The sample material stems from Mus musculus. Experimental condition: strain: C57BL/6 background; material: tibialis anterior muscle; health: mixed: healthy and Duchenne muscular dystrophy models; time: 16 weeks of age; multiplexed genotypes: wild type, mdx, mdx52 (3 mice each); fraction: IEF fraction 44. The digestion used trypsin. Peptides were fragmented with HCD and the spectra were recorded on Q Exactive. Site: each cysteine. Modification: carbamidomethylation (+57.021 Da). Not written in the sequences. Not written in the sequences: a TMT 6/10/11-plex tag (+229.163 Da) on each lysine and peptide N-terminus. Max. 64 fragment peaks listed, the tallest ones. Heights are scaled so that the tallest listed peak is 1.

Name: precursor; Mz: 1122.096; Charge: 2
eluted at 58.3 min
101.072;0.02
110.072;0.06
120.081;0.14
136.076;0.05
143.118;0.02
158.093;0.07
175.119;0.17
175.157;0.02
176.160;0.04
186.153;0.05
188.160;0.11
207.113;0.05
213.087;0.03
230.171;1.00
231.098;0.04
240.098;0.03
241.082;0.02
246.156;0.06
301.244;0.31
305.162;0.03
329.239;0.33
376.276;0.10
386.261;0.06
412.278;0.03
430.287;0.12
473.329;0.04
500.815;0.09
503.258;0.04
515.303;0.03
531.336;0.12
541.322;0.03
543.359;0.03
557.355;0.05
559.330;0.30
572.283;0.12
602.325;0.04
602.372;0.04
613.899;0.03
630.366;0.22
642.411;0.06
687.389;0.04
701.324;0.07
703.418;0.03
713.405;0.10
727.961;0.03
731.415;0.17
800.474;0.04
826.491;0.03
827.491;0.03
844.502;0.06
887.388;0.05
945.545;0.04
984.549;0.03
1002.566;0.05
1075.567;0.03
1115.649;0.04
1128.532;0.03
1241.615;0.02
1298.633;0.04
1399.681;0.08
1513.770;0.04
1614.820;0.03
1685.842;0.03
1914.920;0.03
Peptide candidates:
1) VTEATITGLIQGEEYSFR | confident
PTMs: only the fixed ones
Molecular formula: C97[13C]4H160N23[15N]O33
Calculated mass: 2242.1684 Da
Backbone bonds with an ion: 13 of 17
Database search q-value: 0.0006
Protein: Titin (Ttn, A2ASS6)
Location: 23892-23909
Stretches of unproven order: I10-Q11, G12-E13, Y15-F17
Interpreted peaks:
230.17: cleaved tag
329.24: b1+
301.24: a1+
559.33: b3+
630.37: b4+
731.42: b5+
175.12: y1+
120.08: Imm-F
572.28: y4+
430.29: b2+
531.34: a3+
713.41: b5-H2O+
1399.68: y12+
158.09: y1-NH3+
701.32: y5+
844.50: b6+
1002.57: b8+
136.08: Imm-Y
887.39: y7+
1298.63: y11+
602.37: a4+
231.10: int(TE)
945.55: b7+
1115.65: b9+
213.09: int(TE-H2O)
412.28: b2-H2O+
1128.53: y9+
703.42: a5+
541.32: b3-H2O+
305.16: y2-NH3+
826.49: b6-H2O+
984.55: b8-H2O+
101.07: Imm-Q
1241.62: y10+